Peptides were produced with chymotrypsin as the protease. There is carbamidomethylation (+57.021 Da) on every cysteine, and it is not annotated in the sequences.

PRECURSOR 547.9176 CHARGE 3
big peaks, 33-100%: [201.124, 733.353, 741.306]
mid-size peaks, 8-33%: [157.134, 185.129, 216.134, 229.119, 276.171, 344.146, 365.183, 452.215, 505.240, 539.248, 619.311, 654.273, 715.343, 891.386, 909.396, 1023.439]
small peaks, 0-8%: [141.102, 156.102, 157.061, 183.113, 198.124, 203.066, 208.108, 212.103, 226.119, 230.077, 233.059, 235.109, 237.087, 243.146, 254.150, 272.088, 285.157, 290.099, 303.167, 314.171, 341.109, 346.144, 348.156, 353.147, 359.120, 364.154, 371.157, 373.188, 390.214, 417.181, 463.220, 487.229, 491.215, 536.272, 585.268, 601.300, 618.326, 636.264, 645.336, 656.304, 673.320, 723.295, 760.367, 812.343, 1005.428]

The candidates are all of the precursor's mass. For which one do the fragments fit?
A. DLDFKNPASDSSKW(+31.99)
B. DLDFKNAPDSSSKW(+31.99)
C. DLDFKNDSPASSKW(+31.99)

Answer: A
Matched b and y fragment ions: 15 for A, 13 for B and 11 for C.

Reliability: 90%
Fragment assignments: internal SK-H2O (198.124) | a2 (201.124) | internal SD (203.066) | internal NP (212.103) | internal SK (216.134) | b2 (229.119) | y1 (237.087) | internal KN (243.146) | internal SDS-H2O (272.088) | internal FK (276.171) | internal SSK-H2O (285.157) | internal SDS (290.099) | internal SSK (303.167) | b3 (344.146) | y2-NH3 (348.156) | y2 (365.183) | y6^2+ (371.157) | internal FKN (390.214) | y3 (452.215) | a4 (463.220) | b4 (491.215) | internal DFKN (505.240) | y4 (539.248) | b5-H2O (601.300) | b5 (619.311) | y5-H2O (636.264) | y5 (654.273) | b6-H2O (715.343) | y6-H2O (723.295) | b6 (733.353) | y6 (741.306) | y7 (812.343) | y8-H2O (891.386) | y8 (909.396) | y9-H2O (1005.428) | y9 (1023.439)